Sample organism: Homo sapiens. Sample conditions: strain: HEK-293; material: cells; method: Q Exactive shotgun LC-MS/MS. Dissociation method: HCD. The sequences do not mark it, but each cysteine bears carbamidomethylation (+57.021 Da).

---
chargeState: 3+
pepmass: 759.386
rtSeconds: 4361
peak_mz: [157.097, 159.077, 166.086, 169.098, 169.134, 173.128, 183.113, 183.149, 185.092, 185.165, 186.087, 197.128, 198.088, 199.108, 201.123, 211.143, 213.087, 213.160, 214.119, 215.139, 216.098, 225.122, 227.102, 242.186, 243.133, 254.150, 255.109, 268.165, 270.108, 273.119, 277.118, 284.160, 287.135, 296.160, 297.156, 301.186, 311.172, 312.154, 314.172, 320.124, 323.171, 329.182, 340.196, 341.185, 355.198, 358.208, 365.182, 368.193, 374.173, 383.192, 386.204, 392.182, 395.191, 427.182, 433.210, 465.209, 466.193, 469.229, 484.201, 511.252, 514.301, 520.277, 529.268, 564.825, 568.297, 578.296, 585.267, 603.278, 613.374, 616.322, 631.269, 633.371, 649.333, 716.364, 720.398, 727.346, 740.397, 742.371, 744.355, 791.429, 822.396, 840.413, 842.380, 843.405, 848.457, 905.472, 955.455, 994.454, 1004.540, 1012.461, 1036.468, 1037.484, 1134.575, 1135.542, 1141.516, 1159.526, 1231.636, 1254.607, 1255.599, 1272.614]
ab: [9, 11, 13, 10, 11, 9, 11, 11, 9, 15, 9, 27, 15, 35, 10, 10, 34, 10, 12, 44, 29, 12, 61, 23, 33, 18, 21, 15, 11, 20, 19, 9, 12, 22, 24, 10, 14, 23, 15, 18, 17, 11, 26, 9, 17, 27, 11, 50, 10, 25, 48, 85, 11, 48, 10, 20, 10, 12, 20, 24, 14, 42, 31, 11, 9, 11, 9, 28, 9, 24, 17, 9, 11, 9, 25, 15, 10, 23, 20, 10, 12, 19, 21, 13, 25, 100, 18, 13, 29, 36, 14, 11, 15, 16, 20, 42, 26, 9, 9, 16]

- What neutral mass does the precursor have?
  2275.136 Da, found by subtracting 1.00728 from the m/z and multiplying the difference by 3.

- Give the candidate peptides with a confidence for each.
  ELASQPDVDGFLVGGASLKPEF
Match probability: 99%

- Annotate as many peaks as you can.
    166.086 y1
  186.087 internal GGA
  198.088 internal GAS-H2O
  214.119 internal VGG
  215.139 a2
  216.098 internal GAS
  225.122 b2-H2O
  243.133 b2
  273.119 internal GGAS
  277.118 y2-H2O
  287.135 internal ASQ
  296.160 b3-H2O
  312.154 internal PDV
  314.172 b3
  320.124 internal DGF
  329.182 internal GASL
  355.198 internal KPE
  374.173 y3-H2O
  383.192 b4-H2O
  392.182 y3
  427.182 internal PDVD
  433.210 internal DGFL
  511.252 b5-H2O
  520.277 y4
  529.268 b5
  631.269 internal PDVDGF
  633.371 y5
  720.398 y6
  791.429 y7
  822.396 b8-H2O
  840.413 b8
  848.457 y8
  905.472 y9
  994.454 b10-H2O
  1004.540 y10
  1012.461 b10
  1141.516 b11-H2O
  1159.526 b11
  1254.607 b12-H2O
  1255.599 b12-NH3
  1272.614 b12

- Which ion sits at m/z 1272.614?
  Peak at m/z 1272.614, assigned b12: the first 12 residues (ELASQPDVDGFL), charge 1+.

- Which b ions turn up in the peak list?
  b2, b3, b5, b8, b10, b11 and b12.